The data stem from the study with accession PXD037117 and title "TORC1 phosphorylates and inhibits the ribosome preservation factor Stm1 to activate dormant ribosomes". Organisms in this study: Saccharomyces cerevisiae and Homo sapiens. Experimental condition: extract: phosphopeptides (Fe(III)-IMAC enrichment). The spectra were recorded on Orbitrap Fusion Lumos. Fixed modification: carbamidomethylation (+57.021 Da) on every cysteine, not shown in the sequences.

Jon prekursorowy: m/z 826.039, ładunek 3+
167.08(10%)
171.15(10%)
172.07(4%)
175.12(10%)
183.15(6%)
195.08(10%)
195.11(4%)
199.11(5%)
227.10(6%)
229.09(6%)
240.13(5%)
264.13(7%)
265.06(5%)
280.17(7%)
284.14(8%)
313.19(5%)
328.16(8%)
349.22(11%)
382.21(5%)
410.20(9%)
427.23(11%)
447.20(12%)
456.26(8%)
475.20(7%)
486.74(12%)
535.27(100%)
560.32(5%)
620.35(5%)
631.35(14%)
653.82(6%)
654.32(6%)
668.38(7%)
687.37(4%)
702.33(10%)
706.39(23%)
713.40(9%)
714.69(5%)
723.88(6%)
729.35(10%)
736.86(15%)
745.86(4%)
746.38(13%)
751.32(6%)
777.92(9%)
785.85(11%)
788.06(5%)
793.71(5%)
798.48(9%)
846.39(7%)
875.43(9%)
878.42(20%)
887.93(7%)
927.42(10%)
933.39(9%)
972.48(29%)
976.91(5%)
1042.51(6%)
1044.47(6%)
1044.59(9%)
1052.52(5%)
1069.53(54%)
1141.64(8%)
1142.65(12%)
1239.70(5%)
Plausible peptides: not identified
Observed mass: 2475.095 Da